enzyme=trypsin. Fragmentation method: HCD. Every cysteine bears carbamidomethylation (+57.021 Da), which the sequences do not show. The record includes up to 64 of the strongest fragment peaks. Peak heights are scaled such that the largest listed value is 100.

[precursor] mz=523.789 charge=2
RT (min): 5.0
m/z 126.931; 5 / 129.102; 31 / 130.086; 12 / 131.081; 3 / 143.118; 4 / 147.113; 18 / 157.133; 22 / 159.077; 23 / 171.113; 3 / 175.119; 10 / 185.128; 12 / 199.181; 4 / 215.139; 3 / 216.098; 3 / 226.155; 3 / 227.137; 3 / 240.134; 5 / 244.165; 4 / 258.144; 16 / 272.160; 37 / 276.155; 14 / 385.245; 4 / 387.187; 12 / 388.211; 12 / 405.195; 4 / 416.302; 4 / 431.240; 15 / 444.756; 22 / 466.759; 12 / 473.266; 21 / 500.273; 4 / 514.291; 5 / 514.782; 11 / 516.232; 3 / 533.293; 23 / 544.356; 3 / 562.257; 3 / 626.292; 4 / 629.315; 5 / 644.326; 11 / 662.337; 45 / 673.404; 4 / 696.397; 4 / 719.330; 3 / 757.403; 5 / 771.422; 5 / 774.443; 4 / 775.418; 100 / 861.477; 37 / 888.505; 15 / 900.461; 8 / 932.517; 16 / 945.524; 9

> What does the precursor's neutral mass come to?
First m/z − 1.00728, then × 2: 1045.563 Da.

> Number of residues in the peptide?
It has 9 residues.

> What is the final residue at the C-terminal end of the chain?
Lysine, symbol K.

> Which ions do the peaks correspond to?
  147.113 y1 +K
  276.155 y2 +E
  405.195 y3 +E
  533.293 y4 +K
  662.337 y5 +E
  775.418 y6 +I
  388.211 y6(2+)
  888.505 y7 +I
  444.756 y7(2+)
  945.524 y8 +G
  473.266 y8(2+)
  159.077 b2 +TG
  272.160 b3 +I
  385.245 b4 +I
  514.291 b5 +E
  771.422 b7 +KE
  900.461 b8 +E
  129.102 y1-H2O
  130.086 y1-NH3
  258.144 y2-H2O
  387.187 y3-H2O
  644.326 y5-H2O
  757.403 y6-H2O
  131.081 a2
  244.165 a3
  514.782 p-H2O(2+)
  143.118 int. GI-CO
  171.113 int. GI
  500.273 int. IEKE
  516.232 int. EKEE

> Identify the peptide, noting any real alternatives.
TGIIEKEEK
Estimated confidence: 99%

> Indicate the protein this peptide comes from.
AP-2 complex subunit alpha-2 (Ap2a2, A0A2B4R3S2), residues 29 to 37.

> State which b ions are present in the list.
b2, b3, b4, b5, b7 and b8.

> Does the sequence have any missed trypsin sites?
1, on the C-terminal side of K6.

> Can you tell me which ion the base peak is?
m/z 775.418 = y6; the last 6 residues (IEKEEK), charge 1+.